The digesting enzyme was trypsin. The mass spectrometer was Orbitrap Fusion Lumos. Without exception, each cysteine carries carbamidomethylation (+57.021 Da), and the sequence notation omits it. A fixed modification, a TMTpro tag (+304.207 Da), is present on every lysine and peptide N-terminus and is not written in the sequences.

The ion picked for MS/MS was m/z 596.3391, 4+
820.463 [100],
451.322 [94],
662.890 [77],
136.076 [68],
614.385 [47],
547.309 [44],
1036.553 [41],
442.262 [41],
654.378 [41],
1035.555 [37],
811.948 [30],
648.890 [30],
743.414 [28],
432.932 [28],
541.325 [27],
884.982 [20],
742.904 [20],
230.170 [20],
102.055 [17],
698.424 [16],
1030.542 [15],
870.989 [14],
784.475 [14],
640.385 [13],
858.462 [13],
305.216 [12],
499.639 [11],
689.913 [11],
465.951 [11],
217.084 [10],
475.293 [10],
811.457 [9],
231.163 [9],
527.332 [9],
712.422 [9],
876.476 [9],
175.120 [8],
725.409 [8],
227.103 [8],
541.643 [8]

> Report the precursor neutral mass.
First m/z − 1.00728, then × 4: 2381.327 Da.

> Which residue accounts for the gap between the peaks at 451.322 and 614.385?
Subtraction gives 163.063, which matches the residue mass of tyrosine (Y) (163.063).

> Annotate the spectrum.
451.32: y1+ +K; 614.39: y2+ +Y; 858.46: y4+ +DE; 231.16: b1++ +R; 662.89: b9++; 442.26: b9+++; 712.42: b10++ +V; 820.46: b12++ +TD; 547.31: b12+++; 884.98: b13++ +E; 541.33: b7-NH3++; 654.38: b9-NH3++; 811.46: b12-H2O++; 811.95: b12-NH3++; 876.48: b13-NH3++; 217.08: int TD; 227.10: int PE; 102.06: immonium E; 136.08: immonium Y; 305.22: intact tag

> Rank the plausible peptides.
1) RSPSRPLPEVTDEYK (confidence 99%)

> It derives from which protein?
Lupus La protein homolog (Ssb, P32067), residues 91 to 105.

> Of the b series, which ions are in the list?
b1, b9, b10, b12 and b13.

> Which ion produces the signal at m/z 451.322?
The ion at m/z 451.322 is y1+, corresponding to the last residue (K), charge 1+.

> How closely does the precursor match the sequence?
Theory gives m/z 596.3373; the error is then +3.1 ppm.